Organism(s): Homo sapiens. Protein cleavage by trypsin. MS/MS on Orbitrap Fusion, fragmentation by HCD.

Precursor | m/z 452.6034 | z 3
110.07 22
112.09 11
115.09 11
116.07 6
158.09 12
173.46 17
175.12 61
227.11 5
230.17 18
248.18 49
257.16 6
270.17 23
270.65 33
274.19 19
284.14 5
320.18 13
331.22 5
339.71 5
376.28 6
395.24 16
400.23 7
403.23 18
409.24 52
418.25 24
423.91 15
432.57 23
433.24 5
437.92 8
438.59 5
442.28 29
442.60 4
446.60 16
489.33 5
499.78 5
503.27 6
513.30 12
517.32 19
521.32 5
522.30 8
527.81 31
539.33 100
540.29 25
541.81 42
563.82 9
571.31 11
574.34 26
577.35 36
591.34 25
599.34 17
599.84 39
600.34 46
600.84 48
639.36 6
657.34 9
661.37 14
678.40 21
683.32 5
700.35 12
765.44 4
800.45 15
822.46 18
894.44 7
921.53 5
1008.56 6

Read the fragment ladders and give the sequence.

The precursor ion (m/z 452.6034, charge 3+) has a neutral mass of 1354.788 Da.

y ions in order from the C-terminus, measured from water plus a proton (19.018):
y1 175.12: +156.10 = R
y2 274.19: +99.07 = V
y4 442.28: +168.09 = tentatively A + P, order unknown
y5 539.33: +97.05 = P
Remainder from the last y ion to MH+: 816.47 = residues left unassigned

Reading the b ions from the N-terminus, with a proton (1.007) as the start:
b1 331.22: +330.21 = T with the terminal +229.16
b2 418.25: +87.03 = S
b3 517.32: +99.07 = V
b4 574.34: +57.02 = G
b5 661.37: +87.03 = S

Joining the ladders at b 661.37 and y 539.33: 156.10 = R

Together the steps give [+229.1629]-TSVGSRP<gap 168.09>VR, with each open stretch written as its mass.

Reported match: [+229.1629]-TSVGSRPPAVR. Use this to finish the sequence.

168.09: PA, 168.090 by calculation
Total: 1354.788 Da calculated, 1354.788 Da from the precursor.

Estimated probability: 99%
Labelled peaks: y5 (539.33); y1 (175.12); b6++ (409.24); b9++ (541.81); y4 (442.28); b4 (574.34); b10++ (591.34); b2 (418.25); y5++ (270.17); y6-NH3 (678.40); b3 (517.32); y2 (274.19); tag ion (230.17); y8-NH3 (822.46); p-H2O+++ (446.60); b6-NH3 (800.45); b5 (661.37); y10++ (513.30); y1-NH3 (158.09); immonium R-NH3 (112.09); y5-NH3 (522.30); b2-H2O (400.23); y10-NH3 (1008.56); y2-NH3 (257.16); y6-NH3++ (339.71); a3 (489.33); y9-NH3 (921.53); b1 (331.22); y7-NH3 (765.44)